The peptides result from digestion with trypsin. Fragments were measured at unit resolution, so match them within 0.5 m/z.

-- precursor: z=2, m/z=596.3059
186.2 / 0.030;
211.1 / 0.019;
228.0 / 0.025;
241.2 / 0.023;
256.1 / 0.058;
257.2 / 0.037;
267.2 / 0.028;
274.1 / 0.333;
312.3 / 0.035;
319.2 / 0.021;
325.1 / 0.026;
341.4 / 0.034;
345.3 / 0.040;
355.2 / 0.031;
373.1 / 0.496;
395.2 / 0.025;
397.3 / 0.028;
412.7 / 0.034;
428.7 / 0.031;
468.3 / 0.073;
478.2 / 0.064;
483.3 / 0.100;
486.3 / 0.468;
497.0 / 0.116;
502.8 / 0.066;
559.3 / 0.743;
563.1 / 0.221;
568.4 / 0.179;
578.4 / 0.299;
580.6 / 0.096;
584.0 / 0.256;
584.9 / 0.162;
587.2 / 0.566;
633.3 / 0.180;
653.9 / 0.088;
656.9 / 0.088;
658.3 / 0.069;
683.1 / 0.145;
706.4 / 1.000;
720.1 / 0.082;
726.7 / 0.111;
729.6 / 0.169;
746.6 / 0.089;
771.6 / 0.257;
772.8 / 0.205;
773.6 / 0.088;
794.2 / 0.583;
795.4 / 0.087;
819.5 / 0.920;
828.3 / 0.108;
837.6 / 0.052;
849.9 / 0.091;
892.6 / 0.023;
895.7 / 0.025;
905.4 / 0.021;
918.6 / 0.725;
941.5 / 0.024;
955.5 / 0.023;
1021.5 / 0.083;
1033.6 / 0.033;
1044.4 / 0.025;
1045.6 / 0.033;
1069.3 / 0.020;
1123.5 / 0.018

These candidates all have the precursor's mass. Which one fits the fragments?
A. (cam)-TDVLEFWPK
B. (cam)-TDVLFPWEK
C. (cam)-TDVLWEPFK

The answer is B. Compare the matched b and y ions: 8 for A, 10 for B and 8 for C.

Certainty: 0.85
Labelled peaks:
b2-H2O: 256.1
b2: 274.1
a3: 345.3
b3-H2O: 355.2
b3: 373.1
b4-H2O: 468.3
b4: 486.3
y4: 559.3
p-H2O 2+: 587.2
b5: 633.3
y5: 706.4
y6: 819.5
y7: 918.6
y8: 1033.6
b8: 1045.6